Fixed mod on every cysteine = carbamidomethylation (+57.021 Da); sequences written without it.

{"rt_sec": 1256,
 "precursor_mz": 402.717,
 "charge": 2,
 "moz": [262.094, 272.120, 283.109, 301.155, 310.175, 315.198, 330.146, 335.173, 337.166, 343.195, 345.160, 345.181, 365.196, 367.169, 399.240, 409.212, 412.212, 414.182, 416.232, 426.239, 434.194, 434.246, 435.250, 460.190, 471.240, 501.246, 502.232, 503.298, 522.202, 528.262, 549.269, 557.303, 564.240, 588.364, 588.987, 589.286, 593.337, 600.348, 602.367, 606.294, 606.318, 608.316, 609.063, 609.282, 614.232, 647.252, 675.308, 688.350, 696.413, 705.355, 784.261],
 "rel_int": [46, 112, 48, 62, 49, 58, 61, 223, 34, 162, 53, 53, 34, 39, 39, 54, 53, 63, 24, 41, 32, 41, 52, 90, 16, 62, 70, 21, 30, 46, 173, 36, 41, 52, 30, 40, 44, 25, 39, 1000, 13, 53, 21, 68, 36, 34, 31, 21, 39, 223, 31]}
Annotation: y3 at 335.173 | y4-H2O at 416.232 | y4 at 434.246 | y5 at 549.269 | y6 at 606.294 | y7 at 705.355
Candidate: VVGDVMGK
Match confidence: 99%
Competing matches: none found
Modified residues: none; Chemical formula: C34H61N9O11S; Calculated mass: 803.4211 Da; Explained intensity: 44%; Species: Caulobacter vibrioides

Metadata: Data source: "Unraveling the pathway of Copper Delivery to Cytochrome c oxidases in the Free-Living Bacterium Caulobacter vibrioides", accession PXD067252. Biological source: Caulobacter vibrioides NA1000. Recorded for this sample: strain: NA1000; material: whole cells. The peptides come from proteins digested with trypsin. MS/MS acquired on timsTOF Pro.